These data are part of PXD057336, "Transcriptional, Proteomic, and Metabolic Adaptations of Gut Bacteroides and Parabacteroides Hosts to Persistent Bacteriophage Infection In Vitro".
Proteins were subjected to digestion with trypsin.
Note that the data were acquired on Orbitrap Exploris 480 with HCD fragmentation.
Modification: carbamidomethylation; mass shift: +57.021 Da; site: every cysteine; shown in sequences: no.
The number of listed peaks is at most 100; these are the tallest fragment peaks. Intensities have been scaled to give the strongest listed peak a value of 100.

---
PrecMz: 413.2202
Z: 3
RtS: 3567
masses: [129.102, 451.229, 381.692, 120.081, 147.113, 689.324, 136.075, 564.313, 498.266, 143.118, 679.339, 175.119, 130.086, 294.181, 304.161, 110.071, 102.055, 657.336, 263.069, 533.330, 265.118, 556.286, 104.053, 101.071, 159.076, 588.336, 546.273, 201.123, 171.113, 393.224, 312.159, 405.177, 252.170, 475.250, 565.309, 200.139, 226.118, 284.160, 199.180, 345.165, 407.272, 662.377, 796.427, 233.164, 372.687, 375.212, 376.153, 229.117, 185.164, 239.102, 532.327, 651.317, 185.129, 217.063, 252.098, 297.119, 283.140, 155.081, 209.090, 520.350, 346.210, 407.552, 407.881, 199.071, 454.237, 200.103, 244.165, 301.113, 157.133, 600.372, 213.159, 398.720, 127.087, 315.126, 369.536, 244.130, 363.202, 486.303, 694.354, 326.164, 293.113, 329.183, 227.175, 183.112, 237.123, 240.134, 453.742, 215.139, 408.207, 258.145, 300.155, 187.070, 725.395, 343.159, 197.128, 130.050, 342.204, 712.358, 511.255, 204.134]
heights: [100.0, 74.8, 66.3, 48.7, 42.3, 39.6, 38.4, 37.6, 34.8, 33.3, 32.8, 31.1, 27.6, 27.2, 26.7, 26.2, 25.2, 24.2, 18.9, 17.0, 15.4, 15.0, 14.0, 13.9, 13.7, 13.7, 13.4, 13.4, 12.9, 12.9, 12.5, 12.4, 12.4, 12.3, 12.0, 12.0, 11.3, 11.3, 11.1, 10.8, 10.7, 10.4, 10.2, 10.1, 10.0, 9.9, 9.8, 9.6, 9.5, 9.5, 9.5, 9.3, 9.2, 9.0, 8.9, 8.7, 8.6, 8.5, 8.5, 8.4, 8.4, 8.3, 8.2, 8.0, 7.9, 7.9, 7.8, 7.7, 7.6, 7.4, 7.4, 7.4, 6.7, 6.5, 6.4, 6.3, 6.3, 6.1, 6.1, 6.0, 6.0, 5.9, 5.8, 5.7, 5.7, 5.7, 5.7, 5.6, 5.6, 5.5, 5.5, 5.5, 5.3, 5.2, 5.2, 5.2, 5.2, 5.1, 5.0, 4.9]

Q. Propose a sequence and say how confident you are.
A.
1) AKEMEELIFK (confidence 99%)

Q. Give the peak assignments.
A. 102.055 is imm(E) | 104.053 is imm(M) | 120.081 is imm(F) | 129.102 is y1-18 | 130.086 is y1-17 | 147.113 is y1 | 183.112 is b2-17 | 200.139 is b2 | 204.134 is y3^2 | 294.181 is y2 | 312.159 is b3-17 | 329.183 is b3 | 407.272 is y3 | 407.552 is p-17^3 | 511.255 is y8-17^2 | 520.350 is y4 | 546.273 is b9^2
Probably mixed in: DKAQAHIEAGAK, charge 3, m/z 413.55; its peaks: 244.130 is b2 | 346.210 is y4 | 475.250 is y5 | 588.336 is y6 | 651.317 is b6 | 725.395 is y7 | 796.427 is y8